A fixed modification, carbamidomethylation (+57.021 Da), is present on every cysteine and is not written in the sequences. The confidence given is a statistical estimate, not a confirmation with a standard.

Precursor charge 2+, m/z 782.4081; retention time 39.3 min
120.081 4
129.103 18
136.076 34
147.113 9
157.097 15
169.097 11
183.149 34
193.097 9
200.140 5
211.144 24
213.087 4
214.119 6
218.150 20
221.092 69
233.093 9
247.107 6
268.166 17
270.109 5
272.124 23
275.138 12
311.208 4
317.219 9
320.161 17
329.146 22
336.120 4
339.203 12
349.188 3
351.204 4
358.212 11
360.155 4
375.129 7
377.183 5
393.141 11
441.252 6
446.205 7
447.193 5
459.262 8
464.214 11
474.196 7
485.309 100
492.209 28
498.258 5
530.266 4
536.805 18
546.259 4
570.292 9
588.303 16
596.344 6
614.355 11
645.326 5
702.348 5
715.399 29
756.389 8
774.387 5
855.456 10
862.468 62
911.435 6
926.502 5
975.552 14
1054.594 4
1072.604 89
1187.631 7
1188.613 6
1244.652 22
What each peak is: {"120.081": "F immonium", "129.103": "y1-H2O", "136.076": "Y immonium", "147.113": "y1", "157.097": "internal GV", "169.097": "internal PA", "183.149": "internal PI-CO", "193.097": "a2", "200.140": "y2-H2O", "211.144": "internal PI", "213.087": "internal DP", "214.119": "internal GVG", "218.150": "y2", "221.092": "b2", "268.166": "internal PAV", "270.109": "internal GDP", "272.124": "internal VGD", "317.219": "y3", "320.161": "b3", "329.146": "internal GVGD", "339.203": "internal PAVA", "349.188": "a4", "358.212": "internal PIF", "377.183": "b4", "459.262": "internal PIFT", "464.214": "a5", "474.196": "b5-H2O", "485.309": "y5", "492.209": "b5", "536.805": "y10(2+)", "588.303": "internal PIFTE", "596.344": "y6-H2O", "614.355": "y6", "702.348": "b7", "715.399": "y7", "862.468": "y8", "975.552": "y9", "1054.594": "y10-H2O", "1072.604": "y10", "1187.631": "y11", "1244.652": "y12"}
Best hit: YGVGDPIFTEPAVAK
Estimated confidence: high, 99%
Mods: none
Mass error: +2.3 ppm
Precursor neutral mass: 1562.802 Da

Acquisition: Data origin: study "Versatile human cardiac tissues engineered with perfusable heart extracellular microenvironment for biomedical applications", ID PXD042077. The sample was sourced from Sus scrofa domesticus. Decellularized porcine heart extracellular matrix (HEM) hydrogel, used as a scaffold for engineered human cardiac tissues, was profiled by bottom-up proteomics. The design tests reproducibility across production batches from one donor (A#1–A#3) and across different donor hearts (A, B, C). Peptides were produced with trypsin as the protease. Which instrument and fragmentation? Q Exactive HF and HCD.